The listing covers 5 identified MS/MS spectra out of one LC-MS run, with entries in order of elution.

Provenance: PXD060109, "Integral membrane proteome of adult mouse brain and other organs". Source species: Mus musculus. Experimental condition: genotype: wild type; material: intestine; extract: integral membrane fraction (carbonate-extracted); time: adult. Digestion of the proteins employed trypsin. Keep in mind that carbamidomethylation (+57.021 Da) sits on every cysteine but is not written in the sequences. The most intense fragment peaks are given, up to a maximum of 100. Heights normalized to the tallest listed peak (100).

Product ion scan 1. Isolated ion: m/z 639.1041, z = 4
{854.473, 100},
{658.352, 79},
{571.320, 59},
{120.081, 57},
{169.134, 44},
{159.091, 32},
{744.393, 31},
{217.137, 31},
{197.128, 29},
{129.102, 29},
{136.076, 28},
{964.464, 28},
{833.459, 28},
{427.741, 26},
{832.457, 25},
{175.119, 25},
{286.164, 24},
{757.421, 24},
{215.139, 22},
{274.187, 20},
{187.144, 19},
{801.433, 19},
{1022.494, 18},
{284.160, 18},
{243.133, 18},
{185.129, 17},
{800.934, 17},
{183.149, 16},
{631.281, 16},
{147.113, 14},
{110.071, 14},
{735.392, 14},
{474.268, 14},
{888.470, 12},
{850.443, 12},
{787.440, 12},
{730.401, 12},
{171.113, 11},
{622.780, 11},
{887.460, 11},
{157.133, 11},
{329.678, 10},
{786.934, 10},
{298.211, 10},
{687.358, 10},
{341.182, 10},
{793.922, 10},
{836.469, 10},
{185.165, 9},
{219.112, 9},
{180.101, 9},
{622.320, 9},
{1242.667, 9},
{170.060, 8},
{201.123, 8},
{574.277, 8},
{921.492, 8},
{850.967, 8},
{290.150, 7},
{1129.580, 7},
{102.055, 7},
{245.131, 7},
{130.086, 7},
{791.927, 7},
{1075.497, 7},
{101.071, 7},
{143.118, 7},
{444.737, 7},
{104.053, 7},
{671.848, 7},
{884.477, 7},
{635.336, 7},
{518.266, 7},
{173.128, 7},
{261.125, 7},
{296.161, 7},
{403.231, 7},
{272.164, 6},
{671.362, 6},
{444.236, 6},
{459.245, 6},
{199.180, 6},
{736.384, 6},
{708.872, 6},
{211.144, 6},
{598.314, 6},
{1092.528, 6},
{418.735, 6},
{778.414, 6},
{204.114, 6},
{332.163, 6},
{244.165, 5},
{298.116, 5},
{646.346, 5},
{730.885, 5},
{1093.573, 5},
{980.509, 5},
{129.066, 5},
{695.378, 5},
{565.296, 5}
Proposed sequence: IGTSPLKEDKEAFAIVPVSPAEVR - 99%
Formula: C115H189N29O36
Explained intensity: 43%
Backbone bonds with an ion: 13 of 23
From protein: Inositol 1,4,5-trisphosphate-gated calcium channel ITPR1 (Itpr1, P11881)
Position in protein: 418-441
Taxon: Mus musculus
Residues the ladder does not order: I1-G2, T3-A12
Matched peaks:
  175.12 y1
  274.19 y2
  403.23 y3
  474.27 y4
  571.32 y5
  286.16 y5 2+
  658.35 y6
  329.68 y6 2+
  757.42 y7
  854.47 y8
  427.74 y8 2+
  171.11 b2
  635.34 b12 2+
  708.87 b13 2+
  744.39 b14 2+
  800.93 b15 2+
  836.47 y8-H2O
  418.74 y8-H2O 2+
  341.18 b4-H2O
  735.39 b14-H2O 2+
  791.93 b15-H2O 2+
  143.12 a2
  244.17 a3
  284.16 int PVS
  290.15 int AFA
  102.06 imm(E)
  120.08 imm(F)
  801.43 b15 2+ M+1

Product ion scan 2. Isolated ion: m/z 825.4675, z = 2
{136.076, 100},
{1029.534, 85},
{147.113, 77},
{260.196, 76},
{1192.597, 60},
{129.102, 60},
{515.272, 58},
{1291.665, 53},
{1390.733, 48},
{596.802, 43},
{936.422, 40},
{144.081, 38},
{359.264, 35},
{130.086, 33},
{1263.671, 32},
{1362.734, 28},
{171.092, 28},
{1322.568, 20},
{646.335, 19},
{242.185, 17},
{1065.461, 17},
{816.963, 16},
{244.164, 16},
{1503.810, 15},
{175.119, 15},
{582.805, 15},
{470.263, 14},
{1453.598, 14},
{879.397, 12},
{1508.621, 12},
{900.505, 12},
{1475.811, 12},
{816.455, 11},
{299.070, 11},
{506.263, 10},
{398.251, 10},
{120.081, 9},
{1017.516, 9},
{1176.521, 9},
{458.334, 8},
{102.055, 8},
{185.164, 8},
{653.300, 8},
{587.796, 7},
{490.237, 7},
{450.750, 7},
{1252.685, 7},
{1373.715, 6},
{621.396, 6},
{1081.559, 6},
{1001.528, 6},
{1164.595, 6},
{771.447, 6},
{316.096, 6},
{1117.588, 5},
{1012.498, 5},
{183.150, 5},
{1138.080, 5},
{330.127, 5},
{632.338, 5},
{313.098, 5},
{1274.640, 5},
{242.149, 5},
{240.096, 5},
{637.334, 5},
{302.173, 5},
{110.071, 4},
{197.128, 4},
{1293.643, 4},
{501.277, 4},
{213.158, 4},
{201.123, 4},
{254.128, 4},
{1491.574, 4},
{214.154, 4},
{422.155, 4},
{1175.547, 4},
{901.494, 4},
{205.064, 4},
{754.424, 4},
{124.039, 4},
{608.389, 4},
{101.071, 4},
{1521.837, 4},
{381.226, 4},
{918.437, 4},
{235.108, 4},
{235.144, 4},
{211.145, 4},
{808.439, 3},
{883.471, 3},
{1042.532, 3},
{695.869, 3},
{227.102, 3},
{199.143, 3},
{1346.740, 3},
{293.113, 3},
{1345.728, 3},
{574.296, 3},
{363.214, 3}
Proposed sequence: QLRPLYEEYVVLK - 99%
Formula: C78H124N18O21
Explained intensity: 70%
Backbone bonds with an ion: 10 of 12
From protein: Angiotensin-converting enzyme 2 (Ace2, Q8R0I0)
Position in protein: 175-187
Taxon: Mus musculus
Residues the ladder does not order: Q1-L2, P4-L5
Matched peaks:
  147.11 y1
  260.20 y2
  359.26 y3
  458.33 y4
  621.40 y5
  1042.53 y8
  1252.69 y10
  242.15 b2
  398.25 b3
  608.39 b5
  771.45 b6
  450.75 b7 2+
  1029.53 b8
  515.27 b8 2+
  1192.60 b9
  596.80 b9 2+
  1291.67 b10
  646.34 b10 2+
  1390.73 b11
  695.87 b11 2+
  1503.81 b12
  129.10 y1-H2O
  130.09 y1-NH3
  242.19 y2-H2O
  381.23 b3-NH3
  754.42 b6-NH3
  883.47 b7-NH3
  1012.50 b8-NH3
  506.26 b8-H2O 2+
  587.80 b9-H2O 2+
  1274.64 b10-NH3
  637.33 b10-H2O 2+
  1373.72 b11-NH3
  101.07 a1
  214.15 a2
  1164.60 a9
  1263.67 a10
  1362.73 a11
  816.46 precursor-H2O 2+
  183.15 int PL-CO
  185.16 int VL-CO
  199.14 int VV
  211.15 int PL
  213.16 int VL
  293.11 int YE
  422.16 int YEE
  102.06 imm(E)
  136.08 imm(Y)
  816.96 precursor-H2O 2+ M+1

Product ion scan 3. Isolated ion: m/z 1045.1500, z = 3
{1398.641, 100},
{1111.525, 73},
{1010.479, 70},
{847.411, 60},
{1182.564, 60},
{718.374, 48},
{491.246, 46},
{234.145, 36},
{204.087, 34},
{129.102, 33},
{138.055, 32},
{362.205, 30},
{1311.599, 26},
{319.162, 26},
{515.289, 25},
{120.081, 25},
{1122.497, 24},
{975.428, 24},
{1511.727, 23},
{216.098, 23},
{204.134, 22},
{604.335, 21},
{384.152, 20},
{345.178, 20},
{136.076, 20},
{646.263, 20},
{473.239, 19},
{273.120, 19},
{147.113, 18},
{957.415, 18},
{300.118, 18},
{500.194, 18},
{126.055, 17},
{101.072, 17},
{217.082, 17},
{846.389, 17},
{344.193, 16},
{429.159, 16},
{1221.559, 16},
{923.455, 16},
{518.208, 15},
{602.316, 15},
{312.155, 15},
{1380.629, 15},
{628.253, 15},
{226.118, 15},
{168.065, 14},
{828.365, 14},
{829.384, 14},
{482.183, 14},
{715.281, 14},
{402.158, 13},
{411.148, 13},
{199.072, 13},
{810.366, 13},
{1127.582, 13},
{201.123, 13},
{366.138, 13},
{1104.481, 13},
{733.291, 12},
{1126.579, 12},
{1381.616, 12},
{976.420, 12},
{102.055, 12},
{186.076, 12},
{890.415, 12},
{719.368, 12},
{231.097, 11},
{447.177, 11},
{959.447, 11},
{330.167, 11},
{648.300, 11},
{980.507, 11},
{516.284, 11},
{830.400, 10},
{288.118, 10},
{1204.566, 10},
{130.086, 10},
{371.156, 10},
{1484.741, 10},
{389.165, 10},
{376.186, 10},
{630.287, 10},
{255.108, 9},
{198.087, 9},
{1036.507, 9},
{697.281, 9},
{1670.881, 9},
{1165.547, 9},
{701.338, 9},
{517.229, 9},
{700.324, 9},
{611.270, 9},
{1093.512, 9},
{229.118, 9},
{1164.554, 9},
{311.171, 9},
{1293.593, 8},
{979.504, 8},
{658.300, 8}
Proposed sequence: ESTEAQSLEFVEGSQISEATYENLEQSK - 99%
Formula: C132H205N33O55
Explained intensity: 70%
Backbone bonds with an ion: 22 of 27
From protein: Melanoma inhibitory activity protein 2 (Mia2, Q91ZV0)
Position in protein: 708-735
Taxon: Mus musculus
Residues the ladder does not order: E1-S2, T3-E4, E12-Q15
Matched peaks:
  147.11 y1
  234.15 y2
  362.21 y3
  491.25 y4
  604.34 y5
  718.37 y6
  847.41 y7
  1010.48 y8
  1111.53 y9
  1182.56 y10
  1311.60 y11
  1398.64 y12
  1511.73 y13
  217.08 b2
  447.18 b4
  518.21 b5
  646.26 b6
  733.29 b7
  846.39 b8
  975.43 b9
  1122.50 b10
  1221.56 b11
  129.10 y1-H2O
  130.09 y1-NH3
  344.19 y3-H2O
  345.18 y3-NH3
  473.24 y4-H2O
  701.34 y6-NH3
  830.40 y7-NH3
  1093.51 y9-H2O
  1164.55 y10-H2O
  1165.55 y10-NH3
  1293.59 y11-H2O
  1380.63 y12-H2O
  1381.62 y12-NH3
  199.07 b2-H2O
  300.12 b3-H2O
  429.16 b4-H2O
  500.19 b5-H2O
  628.25 b6-H2O
  715.28 b7-H2O
  828.37 b8-H2O
  957.42 b9-H2O
  1104.48 b10-H2O
  102.06 a1
  198.09 int QS-H2O
  201.12 int SL
  216.10 int QS
  229.12 int VE
  231.10 int TE
  255.11 int GSQ-H2O
  273.12 int GSQ
  288.12 int SEA
  312.16 int SLE-H2O
  330.17 int SLE
  376.19 int EFV
  389.17 int STEA
  101.07 imm(Q)
  120.08 imm(F)
  136.08 imm(Y)

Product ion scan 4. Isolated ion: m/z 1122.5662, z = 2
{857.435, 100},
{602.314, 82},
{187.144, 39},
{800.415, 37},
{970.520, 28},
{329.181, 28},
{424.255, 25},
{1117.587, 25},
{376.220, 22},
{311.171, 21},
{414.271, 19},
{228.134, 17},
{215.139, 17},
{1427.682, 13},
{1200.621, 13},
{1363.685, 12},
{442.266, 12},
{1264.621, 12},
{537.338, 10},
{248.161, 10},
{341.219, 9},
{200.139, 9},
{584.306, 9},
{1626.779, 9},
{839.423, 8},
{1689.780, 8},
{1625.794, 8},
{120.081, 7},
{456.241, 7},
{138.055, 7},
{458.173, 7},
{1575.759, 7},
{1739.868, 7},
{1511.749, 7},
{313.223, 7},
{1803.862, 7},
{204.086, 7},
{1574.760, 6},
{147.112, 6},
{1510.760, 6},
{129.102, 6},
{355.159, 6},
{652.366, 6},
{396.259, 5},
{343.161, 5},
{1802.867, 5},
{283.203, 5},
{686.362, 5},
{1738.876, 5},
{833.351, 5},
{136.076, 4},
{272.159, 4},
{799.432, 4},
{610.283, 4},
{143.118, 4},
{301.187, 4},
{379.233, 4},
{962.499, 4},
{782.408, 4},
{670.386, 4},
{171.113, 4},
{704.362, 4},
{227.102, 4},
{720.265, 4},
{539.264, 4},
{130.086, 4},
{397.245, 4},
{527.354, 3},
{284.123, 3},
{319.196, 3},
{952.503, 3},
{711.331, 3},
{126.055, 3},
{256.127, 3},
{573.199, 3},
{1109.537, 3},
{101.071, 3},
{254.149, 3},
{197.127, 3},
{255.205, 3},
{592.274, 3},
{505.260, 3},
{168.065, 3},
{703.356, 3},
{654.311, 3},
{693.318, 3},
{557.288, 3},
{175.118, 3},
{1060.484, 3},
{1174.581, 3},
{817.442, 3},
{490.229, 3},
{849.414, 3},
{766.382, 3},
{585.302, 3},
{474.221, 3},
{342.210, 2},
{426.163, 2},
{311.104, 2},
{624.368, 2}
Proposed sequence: TIGGILDFYM(+15.99)FLGPTPEGATK - 99%
Formula: C104H158N22O31S
Explained intensity: 81%
Backbone bonds with an ion: 19 of 20
From protein: Sucrase-isomaltase, intestinal (Sis, F8VQM5)
Position in protein: 1178-1198
Taxon: Mus musculus
Residues the ladder does not order: T1-I2
Matched peaks:
  147.11 y1
  248.16 y2
  319.20 y3
  376.22 y4
  505.26 y5
  602.31 y6
  703.36 y7
  800.42 y8
  857.44 y9
  970.52 y10
  1117.59 y11
  1264.62 y12
  1427.68 y13
  1574.76 y14
  1689.78 y15
  1802.87 y16
  215.14 b2
  272.16 b3
  329.18 b4
  442.27 b5
  817.44 b8
  1739.87 b16
  129.10 y1-H2O
  130.09 y1-NH3
  301.19 y3-H2O
  584.31 y6-H2O
  782.41 y8-H2O
  839.42 y9-H2O
  952.50 y10-H2O
  1200.62 y12-CH4SO
  1363.69 y13-CH4SO
  1510.76 y14-CH4SO
  1738.88 y16-CH4SO
  197.13 b2-H2O
  254.15 b3-H2O
  311.17 b4-H2O
  424.26 b5-H2O
  537.34 b6-H2O
  652.37 b7-H2O
  799.43 b8-H2O
  962.50 b9-H2O
  1109.54 b10-H2O
  187.14 a2
  414.27 a5
  143.12 int IG-CO
  171.11 int IG
  227.10 int PE
  228.13 int IGG
  256.13 int GPT
  284.12 int PEG
  311.10 int YM(+15.99)
  341.22 int IGGI
  355.16 int PEGA
  426.16 int DFY
  458.17 int FYM(+15.99)
  573.20 int DFYM(+15.99)
  120.08 imm(F)
  136.08 imm(Y)
  1575.76 y14 M+1
  1803.86 y16 M+1

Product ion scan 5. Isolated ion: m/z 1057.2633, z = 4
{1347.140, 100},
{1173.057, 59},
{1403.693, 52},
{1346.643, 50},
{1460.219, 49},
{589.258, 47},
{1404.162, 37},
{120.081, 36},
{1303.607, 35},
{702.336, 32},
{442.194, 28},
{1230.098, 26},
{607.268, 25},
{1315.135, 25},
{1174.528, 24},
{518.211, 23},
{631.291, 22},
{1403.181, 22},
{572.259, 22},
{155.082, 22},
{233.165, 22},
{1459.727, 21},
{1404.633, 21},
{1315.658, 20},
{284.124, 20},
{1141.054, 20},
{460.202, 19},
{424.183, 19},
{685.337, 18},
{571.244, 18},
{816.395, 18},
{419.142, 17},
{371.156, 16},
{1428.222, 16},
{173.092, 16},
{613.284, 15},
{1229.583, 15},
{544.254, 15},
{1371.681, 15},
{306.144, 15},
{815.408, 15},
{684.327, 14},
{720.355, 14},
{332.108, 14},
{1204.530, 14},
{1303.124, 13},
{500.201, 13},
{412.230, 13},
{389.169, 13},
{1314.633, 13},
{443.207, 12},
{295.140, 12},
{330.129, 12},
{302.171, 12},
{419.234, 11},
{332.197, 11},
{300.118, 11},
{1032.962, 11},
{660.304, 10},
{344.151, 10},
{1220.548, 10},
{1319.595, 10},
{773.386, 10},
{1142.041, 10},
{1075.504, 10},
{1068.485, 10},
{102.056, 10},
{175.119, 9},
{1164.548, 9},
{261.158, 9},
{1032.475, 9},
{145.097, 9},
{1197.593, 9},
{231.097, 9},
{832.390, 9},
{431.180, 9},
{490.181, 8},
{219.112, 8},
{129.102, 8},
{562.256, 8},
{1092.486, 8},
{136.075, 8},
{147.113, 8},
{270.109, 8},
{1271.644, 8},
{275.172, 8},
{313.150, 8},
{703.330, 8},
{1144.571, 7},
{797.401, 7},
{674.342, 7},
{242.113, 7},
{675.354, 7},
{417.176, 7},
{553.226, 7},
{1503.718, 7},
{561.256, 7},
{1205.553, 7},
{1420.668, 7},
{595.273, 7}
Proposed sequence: ATESAFIASTDDVLISFLPLAHM(+15.99)FETVVECVMLCHGAK - 98%
Formula: C187H293N45O58S4
Explained intensity: 62%
Backbone bonds with an ion: 22 of 37
From protein: Long-chain-fatty-acid--CoA ligase 1 (Acsl1, P41216)
Position in protein: 304-341
Taxon: Mus musculus
Residues the ladder does not order: A1-T2, E3-S4, A8-V13, P19-A21, H22-E25, T26-V27, C30-V31, G36-A37
Matched peaks:
  147.11 y1
  275.17 y3
  412.23 y4
  572.26 y5
  685.34 y6
  816.40 y7
  1075.50 y9
  1204.53 y10
  1303.61 y11
  1503.72 y13
  1032.48 y17 2+
  1173.06 y20 2+
  1229.58 y21 2+
  1303.12 y22 2+
  1346.64 y23 2+
  1403.18 y24 2+
  1459.73 y25 2+
  173.09 b2
  389.17 b4
  460.20 b5
  607.27 b6
  720.36 b7
  129.10 y1-H2O
  1141.05 y20-CH4SO 2+
  1164.55 y20-NH3 2+
  1197.59 y21-CH4SO 2+
  155.08 b2-H2O
  284.12 b3-H2O
  371.16 b4-H2O
  442.19 b5-H2O
  589.26 b6-H2O
  702.34 b7-H2O
  773.39 b8-H2O
  1403.69 b14-H2O
  145.10 a2
  219.11 int AF
  231.10 int TE
  233.17 int FI-CO
  261.16 int FI
  306.14 int SAF
  330.13 int DDV
  332.11 int TDD
  332.20 int AFI
  419.14 int STDD
  431.18 int TDDV
  102.06 imm(E)
  120.08 imm(F)
  1347.14 y23 2+ M+1
  1460.22 y25 2+ M+1